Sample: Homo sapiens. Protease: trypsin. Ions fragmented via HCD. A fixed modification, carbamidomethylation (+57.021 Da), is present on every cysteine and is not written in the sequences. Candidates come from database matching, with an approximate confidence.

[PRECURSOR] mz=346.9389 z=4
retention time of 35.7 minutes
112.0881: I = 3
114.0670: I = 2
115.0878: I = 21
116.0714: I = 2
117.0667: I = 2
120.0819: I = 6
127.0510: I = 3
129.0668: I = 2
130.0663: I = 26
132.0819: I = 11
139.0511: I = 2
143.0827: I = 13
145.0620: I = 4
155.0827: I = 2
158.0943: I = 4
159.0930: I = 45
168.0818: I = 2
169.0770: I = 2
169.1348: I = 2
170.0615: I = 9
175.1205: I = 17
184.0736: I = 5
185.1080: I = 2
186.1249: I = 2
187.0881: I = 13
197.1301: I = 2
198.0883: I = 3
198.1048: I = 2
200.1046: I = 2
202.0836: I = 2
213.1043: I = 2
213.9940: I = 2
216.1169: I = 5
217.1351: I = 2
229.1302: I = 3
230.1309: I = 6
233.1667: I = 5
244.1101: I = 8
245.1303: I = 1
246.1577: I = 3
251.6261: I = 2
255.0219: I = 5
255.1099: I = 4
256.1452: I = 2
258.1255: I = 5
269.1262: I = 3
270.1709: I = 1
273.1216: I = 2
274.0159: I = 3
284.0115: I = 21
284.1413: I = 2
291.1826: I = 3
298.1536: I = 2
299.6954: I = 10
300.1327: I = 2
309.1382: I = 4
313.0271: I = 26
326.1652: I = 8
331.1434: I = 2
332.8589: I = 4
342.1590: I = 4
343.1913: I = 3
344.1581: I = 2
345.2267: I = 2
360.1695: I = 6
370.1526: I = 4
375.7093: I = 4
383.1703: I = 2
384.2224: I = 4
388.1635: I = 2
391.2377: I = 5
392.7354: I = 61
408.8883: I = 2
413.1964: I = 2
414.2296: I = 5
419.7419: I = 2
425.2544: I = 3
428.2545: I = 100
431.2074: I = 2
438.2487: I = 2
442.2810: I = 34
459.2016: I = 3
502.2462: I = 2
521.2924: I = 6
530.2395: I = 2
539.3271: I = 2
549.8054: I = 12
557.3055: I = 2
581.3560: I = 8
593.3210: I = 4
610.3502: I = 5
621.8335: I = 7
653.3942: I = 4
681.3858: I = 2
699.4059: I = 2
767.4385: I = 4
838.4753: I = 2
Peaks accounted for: 112.0881 [imm(R-NH3)], 115.0878 [a2], 117.0667 [GS-CO internal], 127.0510 [GS-H2O internal], 129.0668 [AG internal], 143.0827 [b2], 145.0620 [GS internal], 158.0943 [y1-NH3], 159.0930 [imm(W)], 169.1348 [PV-CO internal], 175.1205 [y1], 184.0736 [GSG-H2O internal], 197.1301 [PV internal], 200.1046 [b3], 202.0836 [GSG internal], 216.1169 [GW-CO internal], 229.1302 [y2-NH3], 230.1309 [WA-CO internal], 244.1101 [GW internal], 246.1577 [y2], 258.1255 [WA internal], 269.1262 [b4-H2O], 273.1216 [AGSG internal], 291.1826 [y5-NH3²⁺], 299.6954 [y5²⁺], 331.1434 [SGW internal], 343.1913 [WR internal], 344.1581 [b5], 345.2267 [y3], 384.2224 [y6-NH3²⁺], 388.1635 [GSGW internal], 392.7354 [y6²⁺], 414.2296 [AWR internal], 419.7419 [y7-NH3²⁺], 425.2544 [y4-NH3], 428.2545 [y7²⁺], 442.2810 [y4], 502.2462 [a6], 521.2924 [y8²⁺], 530.2395 [b6], 549.8054 [y9²⁺], 581.3560 [y5-NH3], 593.3210 [y10²⁺], 621.8335 [y11²⁺], 767.4385 [y6-NH3], 838.4753 [y7-NH3]
Leading candidate: AAGSGWAWRPVAR (prob. 99%)
Theoretical neutral mass: 1383.7160 Da; Precursor error: +7.6 ppm; Backbone bonds with an ion: 11 of 12; Precursor neutral mass: 1383.726 Da; Residues whose order the peaks leave open: none